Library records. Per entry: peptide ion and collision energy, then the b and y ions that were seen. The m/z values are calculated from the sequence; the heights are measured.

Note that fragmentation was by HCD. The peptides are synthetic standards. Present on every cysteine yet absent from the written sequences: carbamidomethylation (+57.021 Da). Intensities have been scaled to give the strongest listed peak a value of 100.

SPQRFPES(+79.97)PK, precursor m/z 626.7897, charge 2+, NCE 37
(842.416 77) (b7+)
(713.373 13) (b6+)
(616.320 67) (b5+)
(469.252 68) (b4+)
(244.166 100) (y2+)
(185.092 30) (b2+)
(147.113 54) (y1+)

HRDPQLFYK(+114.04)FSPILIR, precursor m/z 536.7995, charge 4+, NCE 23
(894.458 2) (b7+)
(868.498 2) (y13++)
(845.524 10) (y7+)
(767.383 25) (b11++)
(747.390 4) (b6+)
(723.867 11) (b10++)
(698.456 27) (y6+)
(650.333 13) (b9++)
(634.306 3) (b5+)
(625.866 3) (y9++)
(619.665 2) (b14+++)
(611.424 100) (y5+)
(581.970 10) (b13+++)
(544.276 6) (b12+++)
(529.264 12) (b8++)
(514.371 7) (y4+)
(511.925 80) (b11+++)
(506.247 20) (b4+)
(482.914 28) (b10+++)
(447.733 6) (b7++)
(433.891 11) (b9+++)
(409.194 4) (b3+)
(401.287 14) (y3+)
(374.198 6) (b6++)
(349.732 11) (y6++)
(317.656 6) (b5++)
(306.216 31) (y5++)
(288.203 2) (y2+)
(205.101 4) (b3++)
(175.119 2) (y1+)

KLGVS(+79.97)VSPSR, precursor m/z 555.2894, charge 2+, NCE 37
(981.477 10) (y9+)
(868.392 29) (y8+)
(712.303 19) (y6+)
(545.304 71) (y5+)
(446.236 100) (y4+)
(398.276 10) (b4+)
(359.204 57) (y3+)
(299.208 5) (b3+)
(242.186 48) (b2+)
(175.119 62) (y1+)

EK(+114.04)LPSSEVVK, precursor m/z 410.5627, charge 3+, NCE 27
(885.431 2) (b7+)
(858.493 3) (y8+)
(745.409 79) (y7+)
(669.357 3) (b5+)
(648.356 72) (y6+)
(561.324 70) (y5+)
(542.288 5) (b9++)
(485.272 57) (b3+)
(474.292 23) (y4+)
(429.750 3) (y8++)
(373.208 100) (y7++)
(372.188 52) (b2+)
(345.250 28) (y3+)
(281.166 5) (y5++)
(246.181 30) (y2+)
(243.140 9) (b3++)
(173.128 1) (y3++)
(147.113 32) (y1+)

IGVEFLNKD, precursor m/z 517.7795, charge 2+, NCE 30
(921.468 100) (y8+)
(864.446 22) (y7+)
(765.378 50) (y6+)
(659.376 4) (b6+)
(636.335 42) (y5+)
(546.292 10) (b5+)
(489.267 23) (y4+)
(432.727 4) (y7++)
(399.224 9) (b4+)
(376.183 29) (y3+)
(270.181 17) (b3+)
(262.140 17) (y2+)
(171.113 31) (b2+)
(134.045 16) (y1+)

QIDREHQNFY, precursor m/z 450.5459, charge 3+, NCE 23
(779.379 4) (b6+)
(642.321 1) (b5+)
(611.286 4) (y9++)
(584.778 63) (b9++)
(554.744 8) (y8++)
(511.244 100) (b8++)
(454.223 13) (b7++)
(390.193 4) (b6++)
(329.150 10) (y2+)
(182.081 61) (y1+)

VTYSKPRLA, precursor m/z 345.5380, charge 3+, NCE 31
(834.483 6) (y7+)
(671.420 100) (y6+)
(584.388 23) (y5+)
(468.269 3) (y8++)
(456.293 90) (y4+)
(417.745 7) (y7++)
(359.240 4) (y3+)
(336.214 3) (y6++)
(292.698 2) (y5++)
(228.650 1) (y4++)
(201.123 3) (b2+)